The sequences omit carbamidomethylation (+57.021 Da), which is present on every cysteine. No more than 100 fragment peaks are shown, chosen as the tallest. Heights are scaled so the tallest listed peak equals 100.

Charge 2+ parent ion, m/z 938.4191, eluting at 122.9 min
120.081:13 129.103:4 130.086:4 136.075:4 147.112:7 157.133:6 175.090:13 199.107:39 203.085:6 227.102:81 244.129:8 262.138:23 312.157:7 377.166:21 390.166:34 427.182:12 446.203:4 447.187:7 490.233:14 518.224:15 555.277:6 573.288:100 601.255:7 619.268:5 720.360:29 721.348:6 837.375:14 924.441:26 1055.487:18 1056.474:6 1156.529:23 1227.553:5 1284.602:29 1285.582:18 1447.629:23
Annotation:
m/z 120.081: imm F
m/z 129.103: y1-H2O
m/z 130.086: y1-NH3
m/z 136.075: imm Y
m/z 147.112: y1
m/z 175.090: a2
m/z 199.107: int(PE-CO)
m/z 203.085: b2
m/z 227.102: int(PE)
m/z 244.129: y2-H2O
m/z 262.138: y2
m/z 312.157: int(PVD)
m/z 377.166: y3
m/z 390.166: int(PEY)
m/z 427.182: int(PVDD)
m/z 447.187: int(PEYG)
m/z 518.224: int(PEYGA)
m/z 555.277: y5-H2O
m/z 573.288: y5
m/z 619.268: int(PEYGAT)
m/z 720.360: y6
m/z 837.375: y15(2+)
m/z 924.441: y8
m/z 1055.487: y9
m/z 1156.529: y10
m/z 1227.553: y11
m/z 1284.602: y12
m/z 1447.629: y13
Rank 1: MAPEYGATMGFFPVDDK
Certainty: 99%
Could also be: none
Mods: none
Molecular formula: C85H122N18O26S2
Mass error: +0.9 ppm
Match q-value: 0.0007
Order not fixed by the main ion series: M1-A2, P3-E4, G10-F11, P13-V14

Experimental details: Digestion: trypsin. How were the spectra acquired? On Q Exactive HF, using HCD.